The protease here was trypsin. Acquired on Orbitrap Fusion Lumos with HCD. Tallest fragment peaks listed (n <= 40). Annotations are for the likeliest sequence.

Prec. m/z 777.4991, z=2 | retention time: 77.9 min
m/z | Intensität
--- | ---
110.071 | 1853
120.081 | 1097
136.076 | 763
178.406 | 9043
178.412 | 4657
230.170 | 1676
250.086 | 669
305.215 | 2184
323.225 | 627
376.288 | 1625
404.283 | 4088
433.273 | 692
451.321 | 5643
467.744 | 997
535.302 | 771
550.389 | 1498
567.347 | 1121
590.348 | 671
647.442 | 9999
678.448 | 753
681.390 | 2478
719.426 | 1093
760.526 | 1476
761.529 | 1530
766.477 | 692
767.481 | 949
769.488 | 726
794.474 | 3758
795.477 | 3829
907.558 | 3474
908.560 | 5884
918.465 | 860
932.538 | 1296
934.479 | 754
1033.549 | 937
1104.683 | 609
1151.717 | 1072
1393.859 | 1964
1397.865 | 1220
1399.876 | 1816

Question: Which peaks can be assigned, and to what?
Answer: y1 +K(+304.21) (451.321), y2 +V (550.389), y3 +P (647.442), y4 +L (760.526), b1 +(+304.21)-V (404.283), b2 +Y (567.347), b3 +N (681.390), b4 +L (794.474), b5 +L (907.558), a1 (376.288), a4 (766.477), Y immonium (136.076), cleaved tag (305.215), b4 13C (795.477)

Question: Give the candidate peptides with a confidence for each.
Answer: (+304.21)-VYNLLPVK(+304.21) (confidence 99%)

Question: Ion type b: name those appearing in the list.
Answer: b1, b2, b3, b4 and b5.

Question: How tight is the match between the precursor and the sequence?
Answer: The theoretical m/z is 777.4992, which gives an error of -0.1 ppm.

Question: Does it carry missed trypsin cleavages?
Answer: None were missed.